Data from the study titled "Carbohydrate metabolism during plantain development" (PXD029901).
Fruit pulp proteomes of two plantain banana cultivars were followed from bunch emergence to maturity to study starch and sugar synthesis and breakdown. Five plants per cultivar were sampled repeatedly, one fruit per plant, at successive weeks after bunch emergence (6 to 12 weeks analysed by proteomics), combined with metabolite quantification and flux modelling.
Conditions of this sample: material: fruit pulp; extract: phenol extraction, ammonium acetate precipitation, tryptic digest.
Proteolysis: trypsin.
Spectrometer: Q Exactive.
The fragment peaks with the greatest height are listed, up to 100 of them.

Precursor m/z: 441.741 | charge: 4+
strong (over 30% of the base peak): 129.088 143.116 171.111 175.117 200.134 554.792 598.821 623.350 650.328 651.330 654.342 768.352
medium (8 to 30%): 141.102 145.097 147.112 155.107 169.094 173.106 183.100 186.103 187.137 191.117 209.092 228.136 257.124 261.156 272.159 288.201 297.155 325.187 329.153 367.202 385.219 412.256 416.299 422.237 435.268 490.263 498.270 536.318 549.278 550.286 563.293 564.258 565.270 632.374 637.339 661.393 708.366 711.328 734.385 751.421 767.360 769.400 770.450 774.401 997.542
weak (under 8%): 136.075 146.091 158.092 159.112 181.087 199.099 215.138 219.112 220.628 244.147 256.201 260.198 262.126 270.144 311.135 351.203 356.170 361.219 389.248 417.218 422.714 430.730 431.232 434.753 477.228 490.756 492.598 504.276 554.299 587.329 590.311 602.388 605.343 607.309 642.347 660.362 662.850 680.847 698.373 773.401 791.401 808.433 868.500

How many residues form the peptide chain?
It has 16 residues.

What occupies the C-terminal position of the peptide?
K, lysine.

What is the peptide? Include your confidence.
VATPAQAQEVHSELRK
Est. probability: 0.99
Other candidates: nothing close

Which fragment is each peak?
143.116 a2
147.112 y1
171.111 b2
270.144 internal ATP
272.159 b3
297.155 internal PAQ
351.203 b4-H2O
385.219 y6++
416.299 y3
422.237 b5-H2O
434.753 y7++
490.263 y8-H2O++
490.756 y8-NH3++
498.270 y13+++
554.299 y9-H2O++
554.792 y9-NH3++
590.311 y10-NH3++
598.821 y10++
632.374 y5
654.342 y11-NH3++
662.850 y11++
698.373 y12++
751.421 y6-H2O
868.500 y7
997.542 y8

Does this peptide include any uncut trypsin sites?
Cleavage was missed after R15, for a total of 1.

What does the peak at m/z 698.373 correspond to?
m/z 698.373 is labelled y12++, which refers to the last 12 residues (AQAQEVHSELRK), charge 2+.

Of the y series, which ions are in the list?
y1, y3, y5, y6, y7, y8, y10, y11, y12 and y13.